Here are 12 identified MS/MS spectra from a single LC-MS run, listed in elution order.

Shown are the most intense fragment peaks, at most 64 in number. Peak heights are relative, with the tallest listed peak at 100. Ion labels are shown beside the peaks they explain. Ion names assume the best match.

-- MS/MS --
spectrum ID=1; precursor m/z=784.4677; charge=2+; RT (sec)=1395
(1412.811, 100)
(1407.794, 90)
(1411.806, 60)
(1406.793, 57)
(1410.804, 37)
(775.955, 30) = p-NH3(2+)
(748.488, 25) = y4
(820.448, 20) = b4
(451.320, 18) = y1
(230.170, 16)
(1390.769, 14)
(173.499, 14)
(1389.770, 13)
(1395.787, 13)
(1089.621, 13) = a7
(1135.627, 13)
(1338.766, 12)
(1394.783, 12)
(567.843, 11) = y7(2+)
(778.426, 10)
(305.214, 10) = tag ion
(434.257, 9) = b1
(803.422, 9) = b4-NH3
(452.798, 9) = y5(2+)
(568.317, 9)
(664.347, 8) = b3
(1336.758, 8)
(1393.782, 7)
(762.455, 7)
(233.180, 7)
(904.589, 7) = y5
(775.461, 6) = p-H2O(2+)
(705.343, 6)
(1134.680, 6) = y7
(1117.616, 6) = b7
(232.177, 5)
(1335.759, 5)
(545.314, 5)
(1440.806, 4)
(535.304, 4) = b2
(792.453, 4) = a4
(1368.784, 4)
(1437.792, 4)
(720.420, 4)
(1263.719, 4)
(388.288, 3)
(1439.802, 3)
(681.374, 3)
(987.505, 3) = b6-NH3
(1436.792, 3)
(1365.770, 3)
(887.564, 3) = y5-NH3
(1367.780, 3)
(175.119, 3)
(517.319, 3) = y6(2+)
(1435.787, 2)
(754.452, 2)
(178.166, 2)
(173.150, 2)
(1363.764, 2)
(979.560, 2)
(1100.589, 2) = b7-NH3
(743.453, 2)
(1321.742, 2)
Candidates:
1. (tmtpro)-ETERPSIK(tmtpro)	probable, 95%

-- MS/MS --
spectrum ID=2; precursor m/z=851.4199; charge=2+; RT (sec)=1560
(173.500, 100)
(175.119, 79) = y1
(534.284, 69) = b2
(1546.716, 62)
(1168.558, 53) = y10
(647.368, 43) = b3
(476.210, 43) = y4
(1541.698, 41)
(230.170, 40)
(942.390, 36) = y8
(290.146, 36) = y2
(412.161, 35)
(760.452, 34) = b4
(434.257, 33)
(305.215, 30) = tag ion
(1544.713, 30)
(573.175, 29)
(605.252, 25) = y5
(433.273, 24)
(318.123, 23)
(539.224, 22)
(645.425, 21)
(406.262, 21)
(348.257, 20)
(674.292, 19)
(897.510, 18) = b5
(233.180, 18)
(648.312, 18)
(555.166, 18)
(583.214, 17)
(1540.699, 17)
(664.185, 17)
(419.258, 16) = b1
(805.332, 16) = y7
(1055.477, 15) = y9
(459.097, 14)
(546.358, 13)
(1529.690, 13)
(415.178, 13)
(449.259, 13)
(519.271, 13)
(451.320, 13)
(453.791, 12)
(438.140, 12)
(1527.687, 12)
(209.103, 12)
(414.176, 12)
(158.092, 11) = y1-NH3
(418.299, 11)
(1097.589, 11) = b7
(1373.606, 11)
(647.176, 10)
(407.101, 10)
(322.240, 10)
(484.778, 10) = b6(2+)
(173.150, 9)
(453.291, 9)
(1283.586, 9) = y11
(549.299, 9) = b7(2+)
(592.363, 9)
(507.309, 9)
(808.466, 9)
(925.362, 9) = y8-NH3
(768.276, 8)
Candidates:
1. (tmtpro)-NDLIHAEEGEDR	secure, 99%

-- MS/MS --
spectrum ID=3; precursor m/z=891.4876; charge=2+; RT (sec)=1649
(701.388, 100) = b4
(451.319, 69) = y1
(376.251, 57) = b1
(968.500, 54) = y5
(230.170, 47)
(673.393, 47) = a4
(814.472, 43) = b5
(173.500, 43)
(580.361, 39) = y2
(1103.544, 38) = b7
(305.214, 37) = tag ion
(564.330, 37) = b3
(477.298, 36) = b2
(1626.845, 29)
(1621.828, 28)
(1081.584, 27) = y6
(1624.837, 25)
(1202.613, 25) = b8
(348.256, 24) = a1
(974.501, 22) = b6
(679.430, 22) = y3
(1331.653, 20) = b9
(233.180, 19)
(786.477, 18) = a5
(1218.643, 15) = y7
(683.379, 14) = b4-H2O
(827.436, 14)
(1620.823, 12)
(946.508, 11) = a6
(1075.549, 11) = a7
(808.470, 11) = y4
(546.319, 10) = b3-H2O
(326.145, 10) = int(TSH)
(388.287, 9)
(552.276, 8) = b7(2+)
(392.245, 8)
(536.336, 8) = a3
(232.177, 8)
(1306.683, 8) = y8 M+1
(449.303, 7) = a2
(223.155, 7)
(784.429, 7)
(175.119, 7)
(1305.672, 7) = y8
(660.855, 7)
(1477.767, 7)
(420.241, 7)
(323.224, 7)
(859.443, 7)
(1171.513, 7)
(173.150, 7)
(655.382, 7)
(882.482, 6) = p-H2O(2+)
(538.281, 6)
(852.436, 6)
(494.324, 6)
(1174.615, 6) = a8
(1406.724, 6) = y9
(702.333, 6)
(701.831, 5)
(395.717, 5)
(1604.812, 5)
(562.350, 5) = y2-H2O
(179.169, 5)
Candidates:
1. (tmtpro)-ATSHIC(cam)EVEK(tmtpro)	secure, 99%

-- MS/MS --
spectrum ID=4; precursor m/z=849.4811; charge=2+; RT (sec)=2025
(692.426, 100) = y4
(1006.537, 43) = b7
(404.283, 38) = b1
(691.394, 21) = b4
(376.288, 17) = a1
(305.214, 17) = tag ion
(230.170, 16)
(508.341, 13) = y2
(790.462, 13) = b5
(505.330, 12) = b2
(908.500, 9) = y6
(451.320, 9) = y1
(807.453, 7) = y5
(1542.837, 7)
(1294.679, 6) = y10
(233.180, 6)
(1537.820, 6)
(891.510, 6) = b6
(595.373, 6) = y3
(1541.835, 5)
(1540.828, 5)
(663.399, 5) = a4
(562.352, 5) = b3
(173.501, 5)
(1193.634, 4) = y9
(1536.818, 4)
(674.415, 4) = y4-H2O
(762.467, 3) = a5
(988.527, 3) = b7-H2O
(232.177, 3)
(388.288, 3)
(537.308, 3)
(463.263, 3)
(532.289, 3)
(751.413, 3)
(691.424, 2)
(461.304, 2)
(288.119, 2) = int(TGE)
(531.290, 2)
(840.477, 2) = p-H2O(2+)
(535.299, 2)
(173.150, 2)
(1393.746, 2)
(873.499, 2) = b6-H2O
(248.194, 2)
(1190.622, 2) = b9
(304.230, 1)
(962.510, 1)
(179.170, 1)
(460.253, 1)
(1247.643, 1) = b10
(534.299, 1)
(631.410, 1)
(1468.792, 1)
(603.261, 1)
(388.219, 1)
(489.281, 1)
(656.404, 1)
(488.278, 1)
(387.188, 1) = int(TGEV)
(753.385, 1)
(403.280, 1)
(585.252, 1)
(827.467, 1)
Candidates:
1. (tmtpro)-VTGEVTDPSGK(tmtpro)	secure, 99%

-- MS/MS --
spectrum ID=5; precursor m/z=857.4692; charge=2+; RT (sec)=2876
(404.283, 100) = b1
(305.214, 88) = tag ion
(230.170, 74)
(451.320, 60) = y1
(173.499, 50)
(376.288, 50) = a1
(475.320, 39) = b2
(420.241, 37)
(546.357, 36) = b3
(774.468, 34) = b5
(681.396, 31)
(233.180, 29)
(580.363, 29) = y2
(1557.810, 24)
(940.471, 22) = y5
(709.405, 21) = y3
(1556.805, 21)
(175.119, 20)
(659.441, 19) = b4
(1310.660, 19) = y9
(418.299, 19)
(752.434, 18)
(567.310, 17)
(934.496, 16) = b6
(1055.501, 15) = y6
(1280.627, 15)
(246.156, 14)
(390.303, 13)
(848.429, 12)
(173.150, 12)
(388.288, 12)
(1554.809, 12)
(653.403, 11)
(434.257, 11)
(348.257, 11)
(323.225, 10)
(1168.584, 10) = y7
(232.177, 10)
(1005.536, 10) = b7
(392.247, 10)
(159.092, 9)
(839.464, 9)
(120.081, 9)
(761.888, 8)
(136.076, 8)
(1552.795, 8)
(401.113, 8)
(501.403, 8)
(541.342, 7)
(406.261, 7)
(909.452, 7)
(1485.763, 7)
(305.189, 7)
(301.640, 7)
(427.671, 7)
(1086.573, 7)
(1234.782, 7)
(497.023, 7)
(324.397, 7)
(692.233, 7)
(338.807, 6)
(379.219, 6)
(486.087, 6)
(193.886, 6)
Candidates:
1. (tmtpro)-VAALDC(cam)AEEK(tmtpro)	secure, 99%

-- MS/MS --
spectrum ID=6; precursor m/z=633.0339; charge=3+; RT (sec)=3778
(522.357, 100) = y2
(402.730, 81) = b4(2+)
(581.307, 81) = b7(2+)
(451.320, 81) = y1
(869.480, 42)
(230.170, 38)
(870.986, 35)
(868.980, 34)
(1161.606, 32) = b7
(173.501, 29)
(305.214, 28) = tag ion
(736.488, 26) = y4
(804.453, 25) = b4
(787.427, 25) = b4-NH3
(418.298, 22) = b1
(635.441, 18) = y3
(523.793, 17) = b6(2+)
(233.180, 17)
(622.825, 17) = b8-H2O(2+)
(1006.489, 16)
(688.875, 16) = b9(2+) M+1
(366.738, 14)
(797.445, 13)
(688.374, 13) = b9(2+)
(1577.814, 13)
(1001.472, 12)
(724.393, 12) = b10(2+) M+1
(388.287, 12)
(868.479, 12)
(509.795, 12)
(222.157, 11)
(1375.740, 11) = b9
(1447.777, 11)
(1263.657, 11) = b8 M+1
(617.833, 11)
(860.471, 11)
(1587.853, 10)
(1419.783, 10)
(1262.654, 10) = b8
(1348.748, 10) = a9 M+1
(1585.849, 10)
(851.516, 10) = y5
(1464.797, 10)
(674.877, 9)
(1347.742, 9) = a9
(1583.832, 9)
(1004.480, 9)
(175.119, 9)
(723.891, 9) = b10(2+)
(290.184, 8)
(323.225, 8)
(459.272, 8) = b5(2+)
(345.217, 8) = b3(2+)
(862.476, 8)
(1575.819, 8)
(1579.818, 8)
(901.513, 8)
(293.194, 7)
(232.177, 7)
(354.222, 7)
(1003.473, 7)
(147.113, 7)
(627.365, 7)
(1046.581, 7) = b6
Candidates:
1. (tmtpro)-IRDDLEDTLAK(tmtpro)	secure, 99%

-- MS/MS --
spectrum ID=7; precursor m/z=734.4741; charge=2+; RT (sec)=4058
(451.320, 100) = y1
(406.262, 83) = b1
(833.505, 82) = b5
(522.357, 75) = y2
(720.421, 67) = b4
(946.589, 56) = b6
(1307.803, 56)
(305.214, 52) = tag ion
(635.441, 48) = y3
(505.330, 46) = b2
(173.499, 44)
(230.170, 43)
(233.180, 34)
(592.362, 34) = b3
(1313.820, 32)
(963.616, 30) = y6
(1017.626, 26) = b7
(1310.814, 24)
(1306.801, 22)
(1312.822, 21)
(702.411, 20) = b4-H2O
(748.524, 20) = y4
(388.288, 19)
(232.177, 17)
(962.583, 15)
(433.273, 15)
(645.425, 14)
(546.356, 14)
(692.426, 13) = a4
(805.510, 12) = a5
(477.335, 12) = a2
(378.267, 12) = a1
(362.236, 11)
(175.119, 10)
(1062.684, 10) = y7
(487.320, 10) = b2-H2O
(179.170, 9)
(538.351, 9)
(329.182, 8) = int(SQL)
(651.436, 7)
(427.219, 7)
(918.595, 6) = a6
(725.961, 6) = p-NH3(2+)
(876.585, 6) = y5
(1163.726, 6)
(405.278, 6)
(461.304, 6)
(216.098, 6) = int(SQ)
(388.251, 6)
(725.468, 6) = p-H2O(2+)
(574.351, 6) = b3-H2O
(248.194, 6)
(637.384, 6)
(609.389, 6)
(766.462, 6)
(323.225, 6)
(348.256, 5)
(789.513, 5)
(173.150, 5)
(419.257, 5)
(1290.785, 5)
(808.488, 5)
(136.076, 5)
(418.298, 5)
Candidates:
1. (tmtpro)-TVSQLLAK(tmtpro)	secure, 99%

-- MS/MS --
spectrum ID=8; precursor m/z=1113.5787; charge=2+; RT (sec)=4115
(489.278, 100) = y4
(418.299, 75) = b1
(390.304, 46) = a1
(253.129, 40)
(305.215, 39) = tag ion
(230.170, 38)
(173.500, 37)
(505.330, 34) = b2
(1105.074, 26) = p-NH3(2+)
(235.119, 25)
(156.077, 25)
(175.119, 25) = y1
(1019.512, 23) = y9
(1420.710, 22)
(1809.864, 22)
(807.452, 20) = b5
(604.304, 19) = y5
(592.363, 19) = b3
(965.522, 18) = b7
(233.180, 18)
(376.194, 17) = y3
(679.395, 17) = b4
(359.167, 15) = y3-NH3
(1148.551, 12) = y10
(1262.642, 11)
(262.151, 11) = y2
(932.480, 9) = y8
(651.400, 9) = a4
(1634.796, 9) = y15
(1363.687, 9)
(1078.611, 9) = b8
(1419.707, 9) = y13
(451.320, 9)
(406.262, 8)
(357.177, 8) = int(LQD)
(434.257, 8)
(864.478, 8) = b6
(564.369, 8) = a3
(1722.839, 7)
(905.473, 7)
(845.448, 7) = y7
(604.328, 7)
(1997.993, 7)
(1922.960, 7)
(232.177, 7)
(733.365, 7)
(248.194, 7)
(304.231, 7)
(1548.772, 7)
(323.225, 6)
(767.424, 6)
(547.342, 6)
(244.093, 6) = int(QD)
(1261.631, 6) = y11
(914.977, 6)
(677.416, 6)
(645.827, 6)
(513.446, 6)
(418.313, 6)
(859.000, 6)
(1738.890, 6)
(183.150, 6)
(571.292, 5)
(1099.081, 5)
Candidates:
1. (tmtpro)-LSSSQGTIESSLQDINSR	secure, 99%

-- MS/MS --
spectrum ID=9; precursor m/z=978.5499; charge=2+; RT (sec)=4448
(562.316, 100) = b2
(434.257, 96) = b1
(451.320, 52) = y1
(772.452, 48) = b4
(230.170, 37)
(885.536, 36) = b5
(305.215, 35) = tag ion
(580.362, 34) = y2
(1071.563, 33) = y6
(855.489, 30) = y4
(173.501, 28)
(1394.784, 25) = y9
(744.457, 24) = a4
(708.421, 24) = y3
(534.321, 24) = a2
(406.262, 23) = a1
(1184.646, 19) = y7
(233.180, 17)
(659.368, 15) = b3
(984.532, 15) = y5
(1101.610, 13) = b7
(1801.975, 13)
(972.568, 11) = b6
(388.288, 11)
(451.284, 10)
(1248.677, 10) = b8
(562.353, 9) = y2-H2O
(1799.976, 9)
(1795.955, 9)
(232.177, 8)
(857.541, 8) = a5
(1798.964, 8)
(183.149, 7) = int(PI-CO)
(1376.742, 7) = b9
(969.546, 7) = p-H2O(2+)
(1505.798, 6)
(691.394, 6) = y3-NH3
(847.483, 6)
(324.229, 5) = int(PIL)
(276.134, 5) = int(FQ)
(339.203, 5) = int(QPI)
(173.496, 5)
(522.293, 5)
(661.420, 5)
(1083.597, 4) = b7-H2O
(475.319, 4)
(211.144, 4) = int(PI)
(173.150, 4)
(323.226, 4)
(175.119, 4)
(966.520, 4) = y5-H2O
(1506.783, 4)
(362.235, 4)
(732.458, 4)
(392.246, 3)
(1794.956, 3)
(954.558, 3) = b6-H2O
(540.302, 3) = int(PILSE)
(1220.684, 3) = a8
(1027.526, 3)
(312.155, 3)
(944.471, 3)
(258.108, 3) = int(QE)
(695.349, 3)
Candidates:
1. (tmtpro)-EQPILSEFQEK(tmtpro)	secure, 99%

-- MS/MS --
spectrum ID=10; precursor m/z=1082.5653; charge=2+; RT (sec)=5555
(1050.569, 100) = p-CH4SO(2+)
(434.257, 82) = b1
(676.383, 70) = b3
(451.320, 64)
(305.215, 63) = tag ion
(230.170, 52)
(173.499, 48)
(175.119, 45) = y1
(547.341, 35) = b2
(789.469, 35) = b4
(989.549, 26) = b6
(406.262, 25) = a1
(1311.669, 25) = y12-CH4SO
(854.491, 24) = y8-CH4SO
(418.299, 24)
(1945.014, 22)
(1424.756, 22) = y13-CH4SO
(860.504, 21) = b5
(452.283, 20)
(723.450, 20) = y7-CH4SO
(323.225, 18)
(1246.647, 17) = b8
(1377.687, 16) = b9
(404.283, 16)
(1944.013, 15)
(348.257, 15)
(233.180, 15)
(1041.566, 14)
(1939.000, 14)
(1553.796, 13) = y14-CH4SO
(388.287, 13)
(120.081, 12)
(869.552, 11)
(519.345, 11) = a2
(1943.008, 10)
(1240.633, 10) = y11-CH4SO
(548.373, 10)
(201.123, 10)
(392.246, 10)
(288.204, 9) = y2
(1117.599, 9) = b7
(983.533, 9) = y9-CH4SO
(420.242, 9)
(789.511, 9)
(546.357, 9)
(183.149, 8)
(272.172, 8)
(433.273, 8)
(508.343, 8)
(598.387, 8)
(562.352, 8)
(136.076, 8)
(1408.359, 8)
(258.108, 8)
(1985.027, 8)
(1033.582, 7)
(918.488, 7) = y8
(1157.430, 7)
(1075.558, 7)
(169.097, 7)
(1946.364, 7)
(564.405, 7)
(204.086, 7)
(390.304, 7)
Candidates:
1. (tmtpro)-EIEIAEQEMPALM(ox)ALR	probable, 95%
2. (tmtpro)-EIEIAEQEM(ox)PALMALR	outside chance, 5%

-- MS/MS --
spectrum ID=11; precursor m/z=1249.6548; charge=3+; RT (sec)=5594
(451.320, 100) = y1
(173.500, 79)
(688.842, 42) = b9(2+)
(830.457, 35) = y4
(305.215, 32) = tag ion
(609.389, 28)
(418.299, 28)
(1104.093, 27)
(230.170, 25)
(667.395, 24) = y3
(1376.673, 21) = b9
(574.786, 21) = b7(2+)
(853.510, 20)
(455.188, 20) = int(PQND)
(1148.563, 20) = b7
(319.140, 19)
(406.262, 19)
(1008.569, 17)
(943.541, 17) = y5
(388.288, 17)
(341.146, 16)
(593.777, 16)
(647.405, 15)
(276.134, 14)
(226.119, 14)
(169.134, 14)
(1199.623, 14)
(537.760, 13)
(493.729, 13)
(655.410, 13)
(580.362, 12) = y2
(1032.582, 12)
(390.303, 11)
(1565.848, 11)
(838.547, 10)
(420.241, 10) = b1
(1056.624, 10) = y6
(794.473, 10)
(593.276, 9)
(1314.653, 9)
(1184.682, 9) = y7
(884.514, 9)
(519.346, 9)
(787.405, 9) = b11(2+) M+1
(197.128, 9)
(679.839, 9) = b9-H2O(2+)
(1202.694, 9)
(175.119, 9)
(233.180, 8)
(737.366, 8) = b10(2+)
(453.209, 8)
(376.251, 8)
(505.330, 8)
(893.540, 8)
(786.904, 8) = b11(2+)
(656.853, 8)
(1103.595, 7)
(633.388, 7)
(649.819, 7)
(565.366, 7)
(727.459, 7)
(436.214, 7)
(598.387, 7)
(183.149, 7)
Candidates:
1. (tmtpro)-DRAEWADIDPVPQNDGPSPVVQIIYSEK(tmtpro)	probable, 90%

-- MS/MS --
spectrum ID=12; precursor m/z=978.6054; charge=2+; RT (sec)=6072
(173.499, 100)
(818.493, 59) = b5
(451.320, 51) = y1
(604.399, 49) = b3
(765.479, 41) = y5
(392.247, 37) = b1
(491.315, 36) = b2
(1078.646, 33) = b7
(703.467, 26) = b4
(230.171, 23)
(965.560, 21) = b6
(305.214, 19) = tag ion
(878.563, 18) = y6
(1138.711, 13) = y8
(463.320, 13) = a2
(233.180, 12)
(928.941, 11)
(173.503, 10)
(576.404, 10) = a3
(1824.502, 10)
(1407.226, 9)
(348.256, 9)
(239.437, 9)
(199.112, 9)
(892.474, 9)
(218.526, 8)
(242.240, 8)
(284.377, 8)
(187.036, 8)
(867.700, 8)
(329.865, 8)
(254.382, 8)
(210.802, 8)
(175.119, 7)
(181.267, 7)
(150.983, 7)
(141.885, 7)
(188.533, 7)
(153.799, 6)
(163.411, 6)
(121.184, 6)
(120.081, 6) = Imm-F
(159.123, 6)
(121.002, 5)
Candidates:
1. (tmtpro)-SVLVDFLIGSGLK(tmtpro)	secure, 99%

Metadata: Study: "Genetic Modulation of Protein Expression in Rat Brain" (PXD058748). The sample comes from Rattus norvegicus. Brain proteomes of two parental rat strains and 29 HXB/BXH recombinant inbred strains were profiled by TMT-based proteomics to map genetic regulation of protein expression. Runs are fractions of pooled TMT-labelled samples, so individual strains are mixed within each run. Proteins were subjected to digestion with trypsin. Instrument = Orbitrap Fusion; fragmentation = HCD.